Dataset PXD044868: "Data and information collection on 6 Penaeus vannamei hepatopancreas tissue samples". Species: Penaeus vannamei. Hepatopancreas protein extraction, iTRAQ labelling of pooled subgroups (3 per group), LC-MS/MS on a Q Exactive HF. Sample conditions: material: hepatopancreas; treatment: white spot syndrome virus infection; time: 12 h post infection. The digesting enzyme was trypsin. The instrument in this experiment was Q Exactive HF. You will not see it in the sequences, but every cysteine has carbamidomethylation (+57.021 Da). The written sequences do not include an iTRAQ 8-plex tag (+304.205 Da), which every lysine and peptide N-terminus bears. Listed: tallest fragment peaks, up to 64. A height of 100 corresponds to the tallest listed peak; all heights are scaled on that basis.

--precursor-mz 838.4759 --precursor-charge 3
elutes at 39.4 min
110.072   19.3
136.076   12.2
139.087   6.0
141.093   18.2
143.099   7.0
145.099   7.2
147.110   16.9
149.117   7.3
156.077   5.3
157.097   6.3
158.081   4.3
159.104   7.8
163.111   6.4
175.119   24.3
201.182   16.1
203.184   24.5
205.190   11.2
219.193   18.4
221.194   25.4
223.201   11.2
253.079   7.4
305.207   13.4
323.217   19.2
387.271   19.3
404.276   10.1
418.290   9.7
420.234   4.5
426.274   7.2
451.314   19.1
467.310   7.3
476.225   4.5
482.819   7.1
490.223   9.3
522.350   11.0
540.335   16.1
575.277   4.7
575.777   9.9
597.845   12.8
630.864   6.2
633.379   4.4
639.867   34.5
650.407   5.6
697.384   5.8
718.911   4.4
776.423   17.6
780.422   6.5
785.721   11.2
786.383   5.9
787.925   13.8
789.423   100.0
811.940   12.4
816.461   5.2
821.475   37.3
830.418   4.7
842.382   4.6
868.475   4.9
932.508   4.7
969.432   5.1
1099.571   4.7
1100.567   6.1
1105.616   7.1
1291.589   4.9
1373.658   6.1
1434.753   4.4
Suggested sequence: NKLN(+0.98)DLEDALQQAK
Certainty: likely
Runners-up: N(+0.98)KLNDLEDALQQAK [long shot]
Neutral mass: 2512.406 Da
Peak assignments (best match):
305.207: whole tag
426.274: b2(2+)
451.314: y1
482.819: b3(2+)
522.350: y2
540.335: b4(2+)
597.845: b5(2+)
633.379: y3-NH3
650.407: y3
718.911: b7(2+)
776.423: b8(2+)
811.940: b9(2+)
868.475: b10(2+)
932.508: b11(2+)
1434.753: y10